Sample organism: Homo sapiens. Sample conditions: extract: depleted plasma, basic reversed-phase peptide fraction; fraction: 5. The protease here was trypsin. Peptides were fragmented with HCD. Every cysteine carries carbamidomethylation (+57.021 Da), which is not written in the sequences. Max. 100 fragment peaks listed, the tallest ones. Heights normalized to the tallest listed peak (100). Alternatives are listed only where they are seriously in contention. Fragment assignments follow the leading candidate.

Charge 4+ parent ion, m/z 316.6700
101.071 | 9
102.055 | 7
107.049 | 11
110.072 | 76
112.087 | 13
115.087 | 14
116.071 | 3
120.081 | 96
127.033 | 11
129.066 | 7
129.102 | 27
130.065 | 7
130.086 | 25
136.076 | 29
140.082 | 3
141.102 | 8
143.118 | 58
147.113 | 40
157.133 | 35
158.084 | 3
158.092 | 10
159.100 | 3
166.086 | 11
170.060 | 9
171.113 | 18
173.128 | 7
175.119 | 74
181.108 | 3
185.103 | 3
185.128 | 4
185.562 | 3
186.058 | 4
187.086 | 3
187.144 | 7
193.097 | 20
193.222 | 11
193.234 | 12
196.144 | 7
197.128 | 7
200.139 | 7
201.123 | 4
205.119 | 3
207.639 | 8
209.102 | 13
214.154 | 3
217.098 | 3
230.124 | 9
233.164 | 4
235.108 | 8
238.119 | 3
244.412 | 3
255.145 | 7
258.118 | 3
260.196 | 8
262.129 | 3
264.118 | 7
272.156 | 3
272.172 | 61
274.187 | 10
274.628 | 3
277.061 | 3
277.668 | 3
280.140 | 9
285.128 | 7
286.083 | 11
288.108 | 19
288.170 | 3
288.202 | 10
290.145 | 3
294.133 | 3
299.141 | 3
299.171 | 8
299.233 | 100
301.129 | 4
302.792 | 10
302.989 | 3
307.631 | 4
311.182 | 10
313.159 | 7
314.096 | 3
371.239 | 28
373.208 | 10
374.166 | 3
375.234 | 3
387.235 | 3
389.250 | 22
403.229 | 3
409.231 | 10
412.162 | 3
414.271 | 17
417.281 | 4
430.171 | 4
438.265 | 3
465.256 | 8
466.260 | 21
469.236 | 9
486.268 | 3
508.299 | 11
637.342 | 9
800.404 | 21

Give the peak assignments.
y1 175.119; y2 272.172; y3 409.231; y3++ 205.119; y4 508.299; y5 637.342; y6 800.404; y7++ 469.236; y7+++ 313.159; b2 185.128; y1-NH3 158.092; y2-NH3 255.145; a2 157.133; internal AAH 280.140; internal HYE-H2O 412.162; internal HYE 430.171; immonium E 102.055; immonium H 110.072; immonium R-NH3 112.087; immonium Y 136.076

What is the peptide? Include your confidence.
AIAAHYEVHPR (0.99)

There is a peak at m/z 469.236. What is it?
Peak m/z 469.236 -> y7++: the last 7 residues (HYEVHPR), charge 2+.

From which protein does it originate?
Tumor necrosis factor ligand superfamily member 12 (TNFSF12, O43508), residues 106 to 116.